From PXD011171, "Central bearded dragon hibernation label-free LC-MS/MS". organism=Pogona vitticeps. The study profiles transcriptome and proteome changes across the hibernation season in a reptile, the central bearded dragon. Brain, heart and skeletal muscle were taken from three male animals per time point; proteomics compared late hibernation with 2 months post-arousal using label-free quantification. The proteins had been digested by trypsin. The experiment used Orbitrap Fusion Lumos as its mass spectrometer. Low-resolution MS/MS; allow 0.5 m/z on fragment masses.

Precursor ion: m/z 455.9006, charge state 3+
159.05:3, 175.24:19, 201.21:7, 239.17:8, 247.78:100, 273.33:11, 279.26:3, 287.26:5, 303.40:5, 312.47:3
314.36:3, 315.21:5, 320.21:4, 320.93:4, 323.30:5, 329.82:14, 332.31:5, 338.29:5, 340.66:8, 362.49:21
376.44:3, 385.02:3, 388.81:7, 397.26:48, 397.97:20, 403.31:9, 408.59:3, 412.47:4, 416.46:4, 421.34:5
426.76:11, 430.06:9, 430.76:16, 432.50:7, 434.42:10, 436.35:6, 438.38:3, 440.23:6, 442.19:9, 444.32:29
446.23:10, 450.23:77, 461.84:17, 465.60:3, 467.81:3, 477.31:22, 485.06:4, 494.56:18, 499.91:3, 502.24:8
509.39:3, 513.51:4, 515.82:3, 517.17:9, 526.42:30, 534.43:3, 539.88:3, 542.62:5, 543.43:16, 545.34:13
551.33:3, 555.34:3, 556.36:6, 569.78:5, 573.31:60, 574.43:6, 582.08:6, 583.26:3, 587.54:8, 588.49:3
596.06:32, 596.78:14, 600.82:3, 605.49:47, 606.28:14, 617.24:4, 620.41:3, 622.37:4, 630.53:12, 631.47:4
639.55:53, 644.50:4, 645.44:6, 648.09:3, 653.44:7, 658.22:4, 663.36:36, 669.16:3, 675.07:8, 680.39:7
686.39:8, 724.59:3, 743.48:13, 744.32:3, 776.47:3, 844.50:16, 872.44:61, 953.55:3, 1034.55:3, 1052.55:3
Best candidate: ASREEIGEYRR (near certain)
Mods: none | Chemical formula: C56H92N20O20 | Monoisotopic mass: 1364.6797 Da | Error: +0.2 ppm | Intensity explained: 45% | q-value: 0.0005 | Protein match: Alpha-internexin (INA, A0A6J0TDK1) | Taxon: Pogona vitticeps
Peak annotations:
ion	m/z
y1	175.24
y3²⁺	247.78
b3	315.21
y5²⁺	340.66
y6²⁺	397.26
y9³⁺	403.31
b4	444.32
precursor-H2O³⁺	450.23
y7²⁺	461.84
y3-NH3	477.31
y8²⁺	526.42
b5-H2O	555.34
b5	573.31
b5 13C	574.43
b10²⁺	596.78
y5	680.39
b6	686.39
b7	743.48
b7 13C	744.32
b8	872.44